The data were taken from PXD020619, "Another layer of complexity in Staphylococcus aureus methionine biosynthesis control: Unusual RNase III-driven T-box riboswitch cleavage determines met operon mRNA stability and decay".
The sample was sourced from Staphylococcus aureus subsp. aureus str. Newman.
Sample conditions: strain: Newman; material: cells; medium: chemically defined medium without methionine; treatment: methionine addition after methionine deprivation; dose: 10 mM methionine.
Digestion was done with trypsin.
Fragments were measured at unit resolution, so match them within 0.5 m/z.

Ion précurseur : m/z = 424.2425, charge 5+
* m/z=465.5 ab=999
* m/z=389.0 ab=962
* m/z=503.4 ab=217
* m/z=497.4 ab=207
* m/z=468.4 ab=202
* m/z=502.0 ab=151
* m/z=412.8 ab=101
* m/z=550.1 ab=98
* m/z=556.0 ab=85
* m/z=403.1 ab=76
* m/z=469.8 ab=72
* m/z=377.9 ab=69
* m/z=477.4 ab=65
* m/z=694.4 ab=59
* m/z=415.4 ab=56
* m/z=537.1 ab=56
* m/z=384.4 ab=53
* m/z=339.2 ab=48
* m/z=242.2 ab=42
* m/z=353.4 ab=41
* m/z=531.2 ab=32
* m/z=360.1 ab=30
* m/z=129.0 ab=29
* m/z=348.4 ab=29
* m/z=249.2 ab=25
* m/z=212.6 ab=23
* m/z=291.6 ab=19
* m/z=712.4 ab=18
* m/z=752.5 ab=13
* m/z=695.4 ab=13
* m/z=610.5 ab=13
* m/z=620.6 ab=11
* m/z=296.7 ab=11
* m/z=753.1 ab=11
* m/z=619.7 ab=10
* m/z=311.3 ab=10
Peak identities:
360.1 y3
249.2 y4^2
389.0 y10^3
465.5 y12^3
503.4 y13^3
537.1 y14^3
556.0 y15^3
242.2 b2
339.2 b3
477.4 b9^2
550.1 y15-H2O^3
468.4 b9-H2O^2
502.0 b14-H2O^3
Putative peptide: IKPIGTLDDGRLELVHNAR (99%)
Elemental formula: C92H157N29O28
Calculated monoisotopic mass: 2116.1753 Da
Error: +0.4 ppm
Bond coverage: 9 of 18
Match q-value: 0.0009
Protein match: DegV domain-containing protein SAV1425 (SAV1425, P67370)
Order taken from the database: I1-K2, G10-V15, N17-R19